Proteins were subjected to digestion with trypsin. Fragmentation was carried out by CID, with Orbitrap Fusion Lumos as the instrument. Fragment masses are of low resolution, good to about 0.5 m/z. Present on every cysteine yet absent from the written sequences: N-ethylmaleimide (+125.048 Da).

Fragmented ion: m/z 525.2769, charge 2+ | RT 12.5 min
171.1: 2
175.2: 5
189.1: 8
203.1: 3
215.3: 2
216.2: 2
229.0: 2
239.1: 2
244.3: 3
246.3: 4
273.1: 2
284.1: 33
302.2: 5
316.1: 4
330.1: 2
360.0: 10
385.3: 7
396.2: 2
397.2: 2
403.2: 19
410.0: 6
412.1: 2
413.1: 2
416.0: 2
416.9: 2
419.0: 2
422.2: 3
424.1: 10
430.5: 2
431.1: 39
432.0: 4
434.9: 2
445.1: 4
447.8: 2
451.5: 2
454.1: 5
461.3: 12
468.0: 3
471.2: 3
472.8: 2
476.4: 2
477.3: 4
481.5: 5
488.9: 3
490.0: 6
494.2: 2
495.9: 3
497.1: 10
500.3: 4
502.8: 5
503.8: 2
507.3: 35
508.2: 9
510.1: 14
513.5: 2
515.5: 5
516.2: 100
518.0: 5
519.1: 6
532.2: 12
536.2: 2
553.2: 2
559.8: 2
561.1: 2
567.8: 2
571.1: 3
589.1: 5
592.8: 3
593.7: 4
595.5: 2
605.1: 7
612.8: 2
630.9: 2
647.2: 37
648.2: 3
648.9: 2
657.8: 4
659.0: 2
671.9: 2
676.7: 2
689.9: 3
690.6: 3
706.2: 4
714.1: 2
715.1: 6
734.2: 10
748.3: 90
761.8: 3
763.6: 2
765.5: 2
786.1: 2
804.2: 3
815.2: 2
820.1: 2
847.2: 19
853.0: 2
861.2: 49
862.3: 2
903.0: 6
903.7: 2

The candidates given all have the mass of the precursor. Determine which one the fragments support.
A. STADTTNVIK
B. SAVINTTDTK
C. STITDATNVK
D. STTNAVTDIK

Answer: C
Count of matched b and y ions: 7 for A, 2 for B, 17 for C and 6 for D.

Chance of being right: 99%
Interpreted peaks: 516.2 = precursor-H2O^2 | 748.3 = y7 | 861.2 = y8 | 431.1 = y8^2 | 647.2 = y6 | 284.1 = b3-H2O | 403.2 = b4 | 461.3 = y4 | 532.2 = y5 | 360.0 = y3 | 589.1 = b6 | 302.2 = b3 | 518.0 = b5 | 571.1 = b6-H2O | 804.2 = b8 | 648.2 = y6 M+1 | 171.1 = b2-H2O | 862.3 = y8 M+1